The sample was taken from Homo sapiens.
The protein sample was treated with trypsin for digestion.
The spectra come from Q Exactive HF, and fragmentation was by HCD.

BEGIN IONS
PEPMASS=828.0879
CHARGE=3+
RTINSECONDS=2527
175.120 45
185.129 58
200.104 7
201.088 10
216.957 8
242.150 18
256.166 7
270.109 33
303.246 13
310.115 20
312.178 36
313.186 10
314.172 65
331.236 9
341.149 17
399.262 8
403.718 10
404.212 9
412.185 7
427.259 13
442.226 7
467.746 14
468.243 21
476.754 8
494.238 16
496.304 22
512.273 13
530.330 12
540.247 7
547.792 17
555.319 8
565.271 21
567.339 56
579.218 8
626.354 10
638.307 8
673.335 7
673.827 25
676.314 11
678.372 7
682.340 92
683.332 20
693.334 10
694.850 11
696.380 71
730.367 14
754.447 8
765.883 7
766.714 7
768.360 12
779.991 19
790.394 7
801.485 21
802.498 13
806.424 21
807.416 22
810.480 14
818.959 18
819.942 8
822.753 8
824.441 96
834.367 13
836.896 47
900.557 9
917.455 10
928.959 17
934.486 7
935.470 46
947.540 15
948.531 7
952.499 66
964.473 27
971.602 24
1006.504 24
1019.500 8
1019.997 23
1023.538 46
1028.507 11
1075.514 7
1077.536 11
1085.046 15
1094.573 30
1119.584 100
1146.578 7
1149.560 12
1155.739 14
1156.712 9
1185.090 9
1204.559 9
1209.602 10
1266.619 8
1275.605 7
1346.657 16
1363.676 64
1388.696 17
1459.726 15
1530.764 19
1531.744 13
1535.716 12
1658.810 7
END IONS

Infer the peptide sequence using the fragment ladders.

From precursor m/z 828.0879 and charge 3+, the neutral mass comes to 2481.242 Da.

y ions, from the C-terminus, starting at water plus a proton (19.018):
y1 175.120: +156.102 = R
y2 312.178: +137.058 = H
y? 496.304: +184.126 = a gap, perhaps A + L/I
y? 567.339: +71.035 = A
y? 696.380: +129.041 = E
y? 824.441: +128.061 = Q
y? 952.499: +128.058 = Q
y? 1023.538: +71.039 = A
y? 1094.573: +71.035 = A
y? 1209.602: +115.029 = D
y? 1266.619: +57.017 = G
y? 1363.676: +97.057 = P
y? 1535.716: +172.040 = a gap, perhaps D + G
From: last y ion; to: whole peptide (MH+); difference: 946.53 = a gap, left open

The b series goes from the N-terminus, and its starting value is a proton (1.007):
b2 185.129: +184.122 = a gap, perhaps A + L/I
b3 314.172: +129.043 = E
b4 427.259: +113.087 = L/I
b5 555.319: +128.060 = Q
b6 626.354: +71.035 = A
b? 810.480: +184.126 = a gap, perhaps A + L/I
b? 947.540: +137.060 = H
b? 1119.584: +172.044 = a gap, perhaps D + G
b? 1388.696: +269.112 = a gap, left open
b? 1459.726: +71.030 = A
b? 1530.764: +71.038 = A
b? 1658.810: +128.046 = Q

That gives [184.122 Da]ELQA[184.126 Da]H[172.044 Da]PGDAAQQEA[184.126 Da]HR; these steps do not settle the rest. Each L may be isoleucine.

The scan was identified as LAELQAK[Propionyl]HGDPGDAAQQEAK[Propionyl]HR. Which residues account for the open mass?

Gap 184.122 -> LA (184.121)
Gap 184.126 -> K[Propionyl] (184.121)
Gap 172.044 -> GD (172.048)
Gap 184.126 -> K[Propionyl] (184.121)
The whole peptide comes to 2481.236 Da, against 2481.242 measured.

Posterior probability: 90%
Peak annotations:
* 175.120 = y1
* 312.178 = y2
* 496.304 = y3
* 567.339 = y4
* 696.380 = y5
* 824.441 = y6
* 952.499 = y7
* 476.754 = y7++
* 1023.538 = y8
* 512.273 = y8++
* 1094.573 = y9
* 547.792 = y9++
* 1209.602 = y10
* 1266.619 = y11
* 1363.676 = y12
* 682.340 = y12++
* 1535.716 = y14
* 768.360 = y14++
* 836.896 = y15++
* 928.959 = y16++
* 964.473 = y17++
* 1028.507 = y18++
* 1085.046 = y19++
* 1149.560 = y20++
* 766.714 = y20+++
* 1185.090 = y21++
* 790.394 = y21+++
* 185.129 = b2
* 314.172 = b3
* 427.259 = b4
* 555.319 = b5
* 626.354 = b6
* 810.480 = b7
* 947.540 = b8
* 1119.584 = b10
* 1388.696 = b13
* 694.850 = b13++
* 1459.726 = b14
* 730.367 = b14++
* 1530.764 = b15
* 765.883 = b15++
* 1658.810 = b16
* 678.372 = y5-H2O
* 806.424 = y6-H2O
* 807.416 = y6-NH3
* 403.718 = y6-H2O++
* 404.212 = y6-NH3++
* 934.486 = y7-H2O
* 935.470 = y7-NH3
* 467.746 = y7-H2O++
* 468.243 = y7-NH3++
* 1006.504 = y8-NH3
* 1077.536 = y9-NH3
* 1346.657 = y12-NH3
* 673.335 = y12-H2O++
* 673.827 = y12-NH3++
* 1019.500 = y18-H2O++
* 1019.997 = y18-NH3++
* 399.262 = a4
* 200.104 = QA internal
* 201.088 = AE internal
* 242.150 = LQ internal
* 256.166 = AK[Propionyl] internal
* 270.109 = GDP internal
* 310.115 = HGD internal
* 313.186 = LQA internal
* 341.149 = PGDA internal
* 412.185 = PGDAA internal
* 494.238 = K[Propionyl]HGD internal
* 540.247 = PGDAAQ internal